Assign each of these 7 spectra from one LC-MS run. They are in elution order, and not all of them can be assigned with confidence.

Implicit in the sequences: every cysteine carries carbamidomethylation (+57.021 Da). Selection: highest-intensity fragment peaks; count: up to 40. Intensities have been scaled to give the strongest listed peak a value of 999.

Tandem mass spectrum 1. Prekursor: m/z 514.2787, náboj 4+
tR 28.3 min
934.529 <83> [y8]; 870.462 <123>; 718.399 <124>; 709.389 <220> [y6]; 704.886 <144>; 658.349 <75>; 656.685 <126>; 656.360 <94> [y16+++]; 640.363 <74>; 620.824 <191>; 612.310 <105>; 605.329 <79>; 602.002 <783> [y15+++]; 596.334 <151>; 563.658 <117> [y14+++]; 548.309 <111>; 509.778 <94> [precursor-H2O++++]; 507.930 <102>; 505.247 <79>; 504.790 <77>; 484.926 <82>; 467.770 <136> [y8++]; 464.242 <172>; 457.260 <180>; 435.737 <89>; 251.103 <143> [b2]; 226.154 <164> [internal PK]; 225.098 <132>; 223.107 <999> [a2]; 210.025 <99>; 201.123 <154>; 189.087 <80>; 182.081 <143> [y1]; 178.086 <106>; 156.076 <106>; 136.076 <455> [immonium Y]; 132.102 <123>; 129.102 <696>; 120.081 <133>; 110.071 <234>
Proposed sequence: SYDIEERKVPKPKSKSY - fairly high
Chemical formula: C92H148N24O29 | Precursor mass error: +0.6 ppm

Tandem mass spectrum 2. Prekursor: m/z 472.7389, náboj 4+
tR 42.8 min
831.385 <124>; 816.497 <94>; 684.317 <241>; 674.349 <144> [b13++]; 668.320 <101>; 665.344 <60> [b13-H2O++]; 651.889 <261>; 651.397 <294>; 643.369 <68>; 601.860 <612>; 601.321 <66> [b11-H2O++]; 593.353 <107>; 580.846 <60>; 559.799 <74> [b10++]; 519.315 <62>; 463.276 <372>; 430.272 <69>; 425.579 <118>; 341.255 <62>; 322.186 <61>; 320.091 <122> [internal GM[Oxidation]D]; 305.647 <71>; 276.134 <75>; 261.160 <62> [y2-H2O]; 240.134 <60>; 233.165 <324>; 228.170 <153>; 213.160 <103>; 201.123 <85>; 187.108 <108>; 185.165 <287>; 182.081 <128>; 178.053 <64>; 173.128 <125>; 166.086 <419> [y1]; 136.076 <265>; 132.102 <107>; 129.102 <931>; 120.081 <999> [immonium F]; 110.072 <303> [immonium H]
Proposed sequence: KLSPKHPESNTAGM[Oxidation]DIF - low

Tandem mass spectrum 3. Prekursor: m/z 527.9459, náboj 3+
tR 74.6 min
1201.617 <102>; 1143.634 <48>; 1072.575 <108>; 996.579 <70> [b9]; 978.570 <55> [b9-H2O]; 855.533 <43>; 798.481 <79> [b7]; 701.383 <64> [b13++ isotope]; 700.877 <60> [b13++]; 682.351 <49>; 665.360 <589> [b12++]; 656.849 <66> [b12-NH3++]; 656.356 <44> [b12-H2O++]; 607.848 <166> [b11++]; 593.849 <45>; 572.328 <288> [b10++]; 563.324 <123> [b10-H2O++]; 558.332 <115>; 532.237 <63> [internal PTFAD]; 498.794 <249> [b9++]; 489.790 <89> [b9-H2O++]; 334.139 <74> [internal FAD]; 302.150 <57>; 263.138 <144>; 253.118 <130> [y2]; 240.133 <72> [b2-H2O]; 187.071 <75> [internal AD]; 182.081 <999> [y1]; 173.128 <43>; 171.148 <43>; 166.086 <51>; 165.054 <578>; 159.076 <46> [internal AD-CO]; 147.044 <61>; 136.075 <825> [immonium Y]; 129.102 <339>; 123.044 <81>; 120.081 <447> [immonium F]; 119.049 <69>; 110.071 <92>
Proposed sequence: KEAIRISPTFADAY - fairly high
Chemical formula: C72H112N18O22 | Precursor mass error: -2.5 ppm

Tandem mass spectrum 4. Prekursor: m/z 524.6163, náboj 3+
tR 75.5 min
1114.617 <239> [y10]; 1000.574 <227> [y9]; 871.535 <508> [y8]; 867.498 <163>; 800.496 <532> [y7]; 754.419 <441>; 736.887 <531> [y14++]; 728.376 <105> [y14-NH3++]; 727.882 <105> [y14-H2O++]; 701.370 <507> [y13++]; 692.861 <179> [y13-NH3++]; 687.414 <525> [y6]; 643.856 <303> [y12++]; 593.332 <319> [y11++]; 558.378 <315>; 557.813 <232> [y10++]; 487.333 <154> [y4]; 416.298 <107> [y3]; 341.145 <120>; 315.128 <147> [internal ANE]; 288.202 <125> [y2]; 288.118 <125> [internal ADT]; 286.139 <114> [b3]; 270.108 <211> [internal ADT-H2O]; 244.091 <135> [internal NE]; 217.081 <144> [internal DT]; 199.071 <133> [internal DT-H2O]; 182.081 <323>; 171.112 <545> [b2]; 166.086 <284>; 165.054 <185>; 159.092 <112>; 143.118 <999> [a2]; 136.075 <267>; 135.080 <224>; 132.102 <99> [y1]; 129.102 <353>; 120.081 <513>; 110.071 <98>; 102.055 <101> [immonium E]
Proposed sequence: VADTANEALEAAKRL - high
Chemical formula: C66H114N20O24 | Precursor mass error: -2.8 ppm

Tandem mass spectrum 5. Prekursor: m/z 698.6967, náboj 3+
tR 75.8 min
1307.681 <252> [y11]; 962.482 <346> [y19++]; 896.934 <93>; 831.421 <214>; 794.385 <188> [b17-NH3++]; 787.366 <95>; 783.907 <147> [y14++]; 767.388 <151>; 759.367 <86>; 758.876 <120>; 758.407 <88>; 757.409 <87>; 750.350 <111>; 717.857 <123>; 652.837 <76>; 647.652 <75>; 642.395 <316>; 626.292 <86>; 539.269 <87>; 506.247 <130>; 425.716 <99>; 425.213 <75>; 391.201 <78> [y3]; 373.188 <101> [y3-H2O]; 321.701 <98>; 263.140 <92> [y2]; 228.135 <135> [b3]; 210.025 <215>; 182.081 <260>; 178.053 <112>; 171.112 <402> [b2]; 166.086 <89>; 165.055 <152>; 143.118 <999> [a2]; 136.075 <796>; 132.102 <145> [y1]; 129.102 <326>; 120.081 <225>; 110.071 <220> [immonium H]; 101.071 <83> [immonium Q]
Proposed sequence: AVGGSGVSATPAQRDHLVQML - fairly high
Chemical formula: C88H148N28O29S | Precursor mass error: -0.2 ppm

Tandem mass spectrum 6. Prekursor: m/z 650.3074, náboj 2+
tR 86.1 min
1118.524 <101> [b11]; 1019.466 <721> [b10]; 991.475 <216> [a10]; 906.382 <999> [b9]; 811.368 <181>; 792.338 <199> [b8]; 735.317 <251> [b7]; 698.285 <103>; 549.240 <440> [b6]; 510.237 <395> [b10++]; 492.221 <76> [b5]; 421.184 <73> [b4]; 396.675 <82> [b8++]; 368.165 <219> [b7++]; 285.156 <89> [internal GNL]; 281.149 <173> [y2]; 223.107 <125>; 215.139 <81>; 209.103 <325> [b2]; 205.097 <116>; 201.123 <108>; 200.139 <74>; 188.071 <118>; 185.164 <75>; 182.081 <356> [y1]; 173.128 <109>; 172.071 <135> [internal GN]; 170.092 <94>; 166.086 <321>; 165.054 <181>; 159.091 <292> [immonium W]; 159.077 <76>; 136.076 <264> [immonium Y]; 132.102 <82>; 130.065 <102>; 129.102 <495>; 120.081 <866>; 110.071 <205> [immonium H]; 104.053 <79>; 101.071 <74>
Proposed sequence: HAPDAGWGNLVY - high
Chemical formula: C60H82N16O17 | Precursor mass error: -3.2 ppm

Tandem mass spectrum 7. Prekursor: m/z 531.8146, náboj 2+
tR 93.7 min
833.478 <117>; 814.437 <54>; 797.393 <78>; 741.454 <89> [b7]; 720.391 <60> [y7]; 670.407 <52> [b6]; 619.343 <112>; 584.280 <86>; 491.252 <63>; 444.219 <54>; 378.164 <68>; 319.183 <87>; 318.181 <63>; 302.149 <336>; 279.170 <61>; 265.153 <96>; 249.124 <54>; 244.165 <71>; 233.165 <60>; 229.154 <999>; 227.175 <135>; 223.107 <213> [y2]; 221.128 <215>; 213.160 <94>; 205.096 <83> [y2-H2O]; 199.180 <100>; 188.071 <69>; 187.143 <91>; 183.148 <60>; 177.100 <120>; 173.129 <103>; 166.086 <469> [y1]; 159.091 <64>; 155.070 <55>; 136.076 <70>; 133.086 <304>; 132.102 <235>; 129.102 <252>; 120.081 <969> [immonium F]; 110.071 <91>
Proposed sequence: KLTIVDAVGF - high
Chemical formula: C50H83N11O14 | Precursor mass error: +2.4 ppm

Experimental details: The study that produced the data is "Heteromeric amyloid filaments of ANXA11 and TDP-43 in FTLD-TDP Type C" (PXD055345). This sample is of Homo sapiens origin. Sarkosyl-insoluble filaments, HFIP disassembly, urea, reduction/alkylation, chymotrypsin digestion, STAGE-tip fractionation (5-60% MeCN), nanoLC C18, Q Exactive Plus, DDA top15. Recorded for this sample: material: prefrontal cortex, sarkosyl-insoluble filament extract; clinical group: FTLD-TDP type C; extract: sarkosyl-insoluble, chymotrypsin digest; fraction: 4. Digestion protease: chymotrypsin. Fragmentation: HCD; instrument: Q Exactive Plus.